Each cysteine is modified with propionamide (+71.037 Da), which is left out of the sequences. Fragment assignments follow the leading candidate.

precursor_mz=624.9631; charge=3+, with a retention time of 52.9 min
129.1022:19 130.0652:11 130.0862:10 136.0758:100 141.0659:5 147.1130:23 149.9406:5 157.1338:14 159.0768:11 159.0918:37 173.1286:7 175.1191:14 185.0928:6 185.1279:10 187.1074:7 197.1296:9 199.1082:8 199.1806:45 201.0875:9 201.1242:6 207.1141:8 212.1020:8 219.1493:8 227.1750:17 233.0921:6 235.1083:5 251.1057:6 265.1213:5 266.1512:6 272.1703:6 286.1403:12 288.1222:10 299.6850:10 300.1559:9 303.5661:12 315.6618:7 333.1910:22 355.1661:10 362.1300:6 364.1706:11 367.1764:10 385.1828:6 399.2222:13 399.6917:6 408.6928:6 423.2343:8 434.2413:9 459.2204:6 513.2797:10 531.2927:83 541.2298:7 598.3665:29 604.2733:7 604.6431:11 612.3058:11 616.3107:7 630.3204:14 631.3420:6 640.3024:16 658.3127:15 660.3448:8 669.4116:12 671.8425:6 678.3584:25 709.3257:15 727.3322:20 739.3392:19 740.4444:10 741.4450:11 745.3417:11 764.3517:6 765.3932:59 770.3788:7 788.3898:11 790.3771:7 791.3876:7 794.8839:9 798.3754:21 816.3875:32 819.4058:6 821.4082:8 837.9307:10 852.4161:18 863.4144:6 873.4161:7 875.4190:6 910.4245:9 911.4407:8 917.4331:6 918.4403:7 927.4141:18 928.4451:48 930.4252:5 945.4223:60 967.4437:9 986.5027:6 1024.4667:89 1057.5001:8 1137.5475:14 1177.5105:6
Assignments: 147.1130 is y(1) +K | 333.1910 is y(2) +W | 434.2413 is y(3) +T | 531.2927 is y(4) +P | 266.1512 is y(4) 2+ | 678.3584 is y(5) +F | 765.3932 is y(6) +S | 928.4451 is y(7) +Y | 1057.5001 is y(8) +E | 658.3127 is b(6) | 745.3417 is b(7) +S | 816.3875 is b(8) +A | 408.6928 is b(8) 2+ | 945.4223 is b(9) +E | 129.1022 is y(1)-H2O | 130.0862 is y(1)-NH3 | 513.2797 is y(4)-H2O | 660.3448 is y(5)-H2O | 911.4407 is y(7)-NH3 | 863.4144 is y(15)-H2O 2+ | 541.2298 is b(5)-H2O | 640.3024 is b(6)-H2O | 727.3322 is b(7)-H2O | 364.1706 is b(7)-H2O 2+ | 798.3754 is b(8)-H2O | 399.6917 is b(8)-H2O 2+ | 927.4141 is b(9)-H2O | 1177.5105 is b(11)-H2O | 630.3204 is a(6) | 788.3898 is a(8) | 917.4331 is a(9) | 141.0659 is internal SA-H2O | 159.0768 is internal SA | 187.1074 is internal VS | 199.1082 is internal PT | 201.0875 is internal AE | 207.1141 is internal SF-CO | 235.1083 is internal SF | 136.0758 is imm. Y | 159.0918 is imm. W | 918.4403 is a(9) iso1
Plausible peptides:
1. ETDRGVSAEYSFPTWK: 0.99
PTMs: none
Mass error: -0.8 ppm
Matched intensity: 55%
Cleavages seen: 10 of 15
Source protein: Sorting and assembly machinery component 50 homolog (SAMM50, Q2HJ55)
Residues whose order the peaks leave open: E1-V6
Probable co-eluting peptide: ILGDINSDFTR/2 at m/z 625.82, with 175.1191 is y(1) | 227.1750 is b(2) | 399.2222 is b(4) | 423.2343 is y(3) | 739.3392 is y(6) | 852.4161 is y(7) | 967.4437 is y(8) | 1024.4667 is y(9) | 1137.5475 is y(10)

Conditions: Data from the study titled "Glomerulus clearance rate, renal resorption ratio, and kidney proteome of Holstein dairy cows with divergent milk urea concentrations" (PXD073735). In terms of species, the sample is from Bos taurus. The sample: strain: German Holstein; material: kidney cortex and medulla; medium: total mixed ration, 15% crude protein. Peptides were generated by digestion with trypsin. Mass spectrometer: Q Exactive HF.